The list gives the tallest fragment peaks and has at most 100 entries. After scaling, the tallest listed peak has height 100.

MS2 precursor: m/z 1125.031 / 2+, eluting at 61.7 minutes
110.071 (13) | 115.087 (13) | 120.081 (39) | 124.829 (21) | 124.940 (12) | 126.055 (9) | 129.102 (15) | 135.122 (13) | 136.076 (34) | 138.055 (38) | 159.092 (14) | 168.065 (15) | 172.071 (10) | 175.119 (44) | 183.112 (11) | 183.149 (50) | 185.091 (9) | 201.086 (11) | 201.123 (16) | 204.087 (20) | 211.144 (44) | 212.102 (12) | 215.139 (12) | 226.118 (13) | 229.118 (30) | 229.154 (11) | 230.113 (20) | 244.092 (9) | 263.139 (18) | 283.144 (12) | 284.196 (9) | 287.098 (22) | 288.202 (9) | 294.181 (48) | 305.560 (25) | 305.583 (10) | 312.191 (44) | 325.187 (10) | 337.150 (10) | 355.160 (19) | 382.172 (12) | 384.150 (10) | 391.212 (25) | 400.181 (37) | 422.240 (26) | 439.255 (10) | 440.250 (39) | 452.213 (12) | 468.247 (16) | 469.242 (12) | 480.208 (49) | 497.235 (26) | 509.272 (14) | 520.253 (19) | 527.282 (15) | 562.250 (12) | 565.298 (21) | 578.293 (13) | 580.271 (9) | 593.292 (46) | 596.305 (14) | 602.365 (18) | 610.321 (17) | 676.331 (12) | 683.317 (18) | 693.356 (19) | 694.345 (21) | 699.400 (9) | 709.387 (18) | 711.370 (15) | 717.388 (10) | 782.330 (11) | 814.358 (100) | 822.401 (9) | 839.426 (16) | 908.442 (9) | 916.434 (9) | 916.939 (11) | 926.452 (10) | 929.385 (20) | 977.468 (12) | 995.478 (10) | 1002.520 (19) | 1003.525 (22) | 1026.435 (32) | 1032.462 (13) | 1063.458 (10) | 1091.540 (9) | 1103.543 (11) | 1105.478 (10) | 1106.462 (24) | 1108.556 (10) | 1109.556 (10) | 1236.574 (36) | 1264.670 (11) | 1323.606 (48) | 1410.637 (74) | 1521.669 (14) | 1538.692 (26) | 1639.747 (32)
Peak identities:
814.358  y6
1410.637  y12
183.149  int. PL-CO
480.208  b5-NH3
1323.606  y11
294.181  int. PLT-H2O
593.292  b6-NH3
211.144  int. PL
175.119  y1
312.191  int. PLT
440.250  int. PLTQ
400.181  b4
1236.574  y10
136.076  Imm-Y
1639.747  y14
1026.435  y8
229.118  b2
497.235  b5
1538.692  y13
391.212  y3
1106.462  y9-NH3
287.098  int. DGN
694.345  b7-NH3
929.385  y7
230.113  int. TQ
520.253  y4
693.356  b7-H2O
683.317  y5
610.321  b6
839.426  b8
201.123  a2
711.370  b7
527.282  int. PLTQS
1521.669  y13-NH3
212.102  int. NP
215.139  int. LT
469.242  a5
382.172  b4-H2O
916.939  y16-NH3 2+
1105.478  y9-H2O
325.187  int. NPL
995.478  b10-H2O
172.071  int. GN
1109.556  b11-NH3
926.452  b9
384.150  int. DGNP
1108.556  b11-H2O
916.434  y16-H2O 2+
822.401  b8-NH3
908.442  b9-H2O
288.202  y2
Best match: LDGNPLTQSSLPPDMYECLR, probability 99%
PTMs: none; Molecular formula: C96H153N25O33S2; Theoretical neutral mass: 2248.0504 Da; Backbone bonds with an ion: 16 of 19; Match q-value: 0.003; Protein: Lumican (Lum, P51885); Residues: 311-330; Observed mass: 2248.047 Da; Order not shown by the fragments: L1-D2, G3-N4, L11-P12

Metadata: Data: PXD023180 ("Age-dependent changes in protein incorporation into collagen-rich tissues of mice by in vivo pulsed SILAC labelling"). The biological material was derived from Mus musculus. The sample was digested using trypsin. Spectra were acquired by HCD fragmentation.